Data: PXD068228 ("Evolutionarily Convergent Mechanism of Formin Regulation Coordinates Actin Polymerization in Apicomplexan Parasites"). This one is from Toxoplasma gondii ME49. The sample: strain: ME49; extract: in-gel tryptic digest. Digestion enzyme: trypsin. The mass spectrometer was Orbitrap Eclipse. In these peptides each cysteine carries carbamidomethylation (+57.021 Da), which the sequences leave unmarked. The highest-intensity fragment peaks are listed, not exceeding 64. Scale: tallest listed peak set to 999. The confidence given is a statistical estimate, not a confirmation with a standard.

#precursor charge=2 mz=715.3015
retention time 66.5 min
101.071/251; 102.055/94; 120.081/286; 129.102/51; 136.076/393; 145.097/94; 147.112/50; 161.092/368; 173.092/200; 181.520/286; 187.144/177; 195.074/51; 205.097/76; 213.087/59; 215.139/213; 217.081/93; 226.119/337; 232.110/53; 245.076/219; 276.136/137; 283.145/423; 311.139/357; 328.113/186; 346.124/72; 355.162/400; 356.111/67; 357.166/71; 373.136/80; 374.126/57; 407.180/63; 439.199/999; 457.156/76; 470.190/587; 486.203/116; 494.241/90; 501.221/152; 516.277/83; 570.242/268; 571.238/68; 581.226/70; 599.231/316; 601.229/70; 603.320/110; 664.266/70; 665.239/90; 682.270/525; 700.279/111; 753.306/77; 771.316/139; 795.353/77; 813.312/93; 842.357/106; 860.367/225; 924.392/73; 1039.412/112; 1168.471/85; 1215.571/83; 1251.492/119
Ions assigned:
ion	m/z
y2 +AA	161.09
y8	860.37
b2 +YF	311.14
b3 +Q	439.20
b4 +M	570.24
b6 +PQ	795.35
b7 +E	924.39
b8 +D	1039.41
b9 +E	1168.47
y8-H2O	842.36
b10-H2O	1251.49
a2	283.15
internal-DET-H2O	328.11
internal-DET	346.12
internal-PQE	355.16
internal-QED	373.14
internal-PQED	470.19
internal-MPQE	486.20
internal-PQEDE	599.23
internal-PQEDET	700.28
imm. Q	101.07
imm. E	102.06
imm. F	120.08
imm. Y	136.08
Ranked matches:
- YFQMPQEDETAA (99%)
Mods: none; Calculated mass: 1428.5867 Da; Protein: Large ribosomal subunit protein eL22 (TGRH88_031200, A0A7J6K8Z6); Residues: 122-133